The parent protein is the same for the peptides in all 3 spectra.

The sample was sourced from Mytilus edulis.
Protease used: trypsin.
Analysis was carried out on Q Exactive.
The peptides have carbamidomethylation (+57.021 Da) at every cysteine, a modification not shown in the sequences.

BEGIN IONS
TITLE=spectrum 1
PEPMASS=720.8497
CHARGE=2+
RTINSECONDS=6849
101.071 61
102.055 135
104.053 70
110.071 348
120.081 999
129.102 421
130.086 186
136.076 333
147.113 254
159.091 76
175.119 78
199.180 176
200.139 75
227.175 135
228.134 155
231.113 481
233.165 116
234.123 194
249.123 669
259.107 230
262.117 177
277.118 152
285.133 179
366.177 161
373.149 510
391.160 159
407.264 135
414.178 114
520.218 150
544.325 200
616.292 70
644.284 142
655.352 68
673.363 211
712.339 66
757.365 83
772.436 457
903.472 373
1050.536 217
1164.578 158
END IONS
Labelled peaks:
147.113,y1 +K
407.264,y3 +FL
544.325,y4 +H
673.363,y5 +E
772.436,y6 +V
903.472,y7 +M
1050.536,y8 +F
1164.578,y9 +N
277.118,b2 +EF
391.160,b3 +N
129.102,y1-H2O
130.086,y1-NH3
655.352,y5-H2O
259.107,b2-H2O
373.149,b3-H2O
520.218,b4-H2O
102.055,a1
249.123,a2
712.339,p-NH3(2+)
234.123,int(FN-CO)
262.117,int(FN)
285.133,int(HF)
366.177,int(VEH)
414.178,int(EHF)
104.053,imm M
110.071,imm H
120.081,imm F
Likeliest peptide: EFNFMVEHFLK (firm, 99%)

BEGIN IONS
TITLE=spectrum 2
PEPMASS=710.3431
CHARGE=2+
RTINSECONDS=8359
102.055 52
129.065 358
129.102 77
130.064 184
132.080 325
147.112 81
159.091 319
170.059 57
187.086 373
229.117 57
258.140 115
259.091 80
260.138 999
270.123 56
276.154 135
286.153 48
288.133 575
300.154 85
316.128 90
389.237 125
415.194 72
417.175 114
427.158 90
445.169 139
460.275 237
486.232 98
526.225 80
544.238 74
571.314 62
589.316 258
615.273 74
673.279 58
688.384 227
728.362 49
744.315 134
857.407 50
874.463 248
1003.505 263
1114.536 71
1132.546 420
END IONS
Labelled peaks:
147.112,y1 +K
276.154,y2 +E
389.237,y3 +I
460.275,y4 +A
589.316,y5 +E
688.384,y6 +V
874.463,y7 +W
1003.505,y8 +E
1132.546,y9 +E
288.133,b2 +TW
417.175,b3 +E
129.102,y1-H2O
286.153,y5-H2O(2+)
1114.536,y9-H2O
270.123,b2-H2O
260.138,a2
229.117,int(VE)
259.091,int(EE)
300.154,int(VEA)
316.128,int(WE)
415.194,int(EWV)
427.158,int(WEE-H2O)
445.169,int(WEE)
486.232,int(WVEA)
544.238,int(EEWV)
102.055,imm E
159.091,imm W
Likeliest peptide: TWEEWVEAIEK (firm, 99%)

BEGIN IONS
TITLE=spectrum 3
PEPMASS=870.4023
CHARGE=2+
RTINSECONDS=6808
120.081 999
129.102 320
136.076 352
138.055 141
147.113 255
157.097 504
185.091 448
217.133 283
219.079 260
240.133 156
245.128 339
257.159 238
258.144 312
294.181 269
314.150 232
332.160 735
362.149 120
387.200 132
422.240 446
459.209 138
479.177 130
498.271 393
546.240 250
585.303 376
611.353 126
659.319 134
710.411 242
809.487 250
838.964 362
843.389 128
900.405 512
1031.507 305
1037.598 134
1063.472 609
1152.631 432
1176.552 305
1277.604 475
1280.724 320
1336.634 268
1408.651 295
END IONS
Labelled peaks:
147.113,y1 +K
422.240,y3 +FQ
585.303,y4 +Y
843.389,y6 +EE
900.405,y7 +G
1063.472,y8 +Y
1176.552,y9 +L
1277.604,y10 +T
1408.651,y11 +M
185.091,b2 +SP
332.160,b3 +F
129.102,y1-H2O
257.159,y2-H2O
258.144,y2-NH3
314.150,b3-H2O
546.240,b5-H2O
659.319,b6-H2O
157.097,a2
217.133,int(PF-CO)
245.128,int(PF)
479.177,int(YGEE)
120.081,imm F
136.076,imm Y
Likeliest peptide: SPFMTLYGEEYFQK (firm, 99%)
Likely interfering peptide: AM[Oxidation]IEKDEVVVIGFFK, charge 2, m/z 870.97; its peaks: b2 219.079, y2 294.181, y4 498.271, y5 611.353, y7 809.487, b9 1031.507, y9 1037.598, y10 1152.631, y11 1280.724

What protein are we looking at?
BPHL (MEDL_25246, A0A8S3RQD6).

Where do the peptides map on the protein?
SPFMTLYGEEYFQK (217-230), TWEEWVEAIEK (231-241), EFNFMVEHFLK (307-317).

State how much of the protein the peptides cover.
Together they cover 36 out of 319 residues (11%).